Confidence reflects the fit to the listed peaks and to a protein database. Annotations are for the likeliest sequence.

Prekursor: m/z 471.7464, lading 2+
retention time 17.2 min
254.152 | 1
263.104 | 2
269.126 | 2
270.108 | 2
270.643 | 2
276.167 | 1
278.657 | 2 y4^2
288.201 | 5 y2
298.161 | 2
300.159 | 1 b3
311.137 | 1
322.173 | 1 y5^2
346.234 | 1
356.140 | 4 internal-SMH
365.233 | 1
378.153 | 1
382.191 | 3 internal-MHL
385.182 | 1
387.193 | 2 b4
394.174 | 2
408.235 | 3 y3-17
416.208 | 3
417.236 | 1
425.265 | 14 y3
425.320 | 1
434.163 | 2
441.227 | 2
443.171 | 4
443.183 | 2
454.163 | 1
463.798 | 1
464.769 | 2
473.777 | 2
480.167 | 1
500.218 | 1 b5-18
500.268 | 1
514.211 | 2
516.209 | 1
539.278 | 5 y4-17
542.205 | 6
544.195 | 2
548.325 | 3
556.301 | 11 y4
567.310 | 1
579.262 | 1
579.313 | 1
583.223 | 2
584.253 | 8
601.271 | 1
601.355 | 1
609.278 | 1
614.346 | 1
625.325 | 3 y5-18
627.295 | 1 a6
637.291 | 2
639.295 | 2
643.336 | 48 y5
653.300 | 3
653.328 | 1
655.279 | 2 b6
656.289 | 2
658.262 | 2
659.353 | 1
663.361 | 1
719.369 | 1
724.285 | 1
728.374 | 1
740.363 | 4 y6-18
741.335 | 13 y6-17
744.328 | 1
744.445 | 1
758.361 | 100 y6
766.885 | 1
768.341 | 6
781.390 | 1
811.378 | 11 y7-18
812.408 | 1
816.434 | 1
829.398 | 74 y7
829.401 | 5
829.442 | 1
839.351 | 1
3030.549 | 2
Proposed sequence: LADSMHLR
Posterior probability: 0.99
Mods: none
Elemental formula: C39H67N13O12S
Precursor mass error: +3.1 ppm
Explained intensity: 73%
Backbone bonds with an ion: 6 of 7
Observed mass: 941.478 Da

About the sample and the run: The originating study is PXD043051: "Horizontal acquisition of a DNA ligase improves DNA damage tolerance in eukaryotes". Material from Adineta vaga was analysed. Sample conditions: material: whole animal soluble protein extract. Proteins were subjected to digestion with trypsin. Tandem mass spectra were obtained on timsTOF Pro.